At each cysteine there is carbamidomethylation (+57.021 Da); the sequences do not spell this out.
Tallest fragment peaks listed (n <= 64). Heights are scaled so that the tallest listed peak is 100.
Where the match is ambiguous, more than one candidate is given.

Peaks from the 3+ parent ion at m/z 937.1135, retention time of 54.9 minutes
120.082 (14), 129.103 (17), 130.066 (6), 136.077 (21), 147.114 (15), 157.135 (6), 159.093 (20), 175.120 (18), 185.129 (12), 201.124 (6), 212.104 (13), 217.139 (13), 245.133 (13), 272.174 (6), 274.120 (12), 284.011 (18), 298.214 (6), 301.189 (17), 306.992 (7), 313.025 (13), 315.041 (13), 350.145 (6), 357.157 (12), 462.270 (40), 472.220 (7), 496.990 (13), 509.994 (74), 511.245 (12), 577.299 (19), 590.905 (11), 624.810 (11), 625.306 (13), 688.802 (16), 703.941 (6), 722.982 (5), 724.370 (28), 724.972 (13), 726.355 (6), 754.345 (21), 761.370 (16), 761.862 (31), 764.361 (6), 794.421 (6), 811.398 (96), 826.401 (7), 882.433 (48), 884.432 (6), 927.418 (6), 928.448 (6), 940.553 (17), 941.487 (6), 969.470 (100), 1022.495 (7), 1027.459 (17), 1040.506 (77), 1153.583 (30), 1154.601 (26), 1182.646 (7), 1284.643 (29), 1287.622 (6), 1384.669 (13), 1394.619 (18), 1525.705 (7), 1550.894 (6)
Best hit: WSPTGPATSNPNSN(+0.98)IMLASASFDSTVR - unlikely / WSPTGPATSN(+0.98)PNSNIMLASASFDSTVR - unlikely / WSPTGPATSNPN(+0.98)SNIMLASASFDSTVR - unlikely
Same sequence; the site is what is uncertain.
Protein match: F-box-like/WD repeat-containing protein TBL1X (TBL1X, O60907)
Organism: Homo sapiens
Identified fragments under the best match:
* 175.120 = y1
* 462.270 = y4
* 577.299 = y5
* 724.370 = y6
* 811.398 = y7
* 882.433 = y8
* 969.470 = y9
* 1040.506 = y10
* 1153.583 = y11
* 1284.643 = y12
* 274.120 = b2
* 472.220 = b4
* 1525.705 = b15
* 1022.495 = y10-H2O
* 1394.619 = b14-H2O
* 157.135 = internal-LA-CO
* 185.129 = internal-LA
* 201.124 = internal-TV
* 212.104 = internal-NP
* 217.139 = internal-IM-CO
* 245.133 = internal-IM
* 120.082 = immonium F
* 159.093 = immonium W

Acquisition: The specimen is from Homo sapiens. The digestion used trypsin. Fragmented using HCD.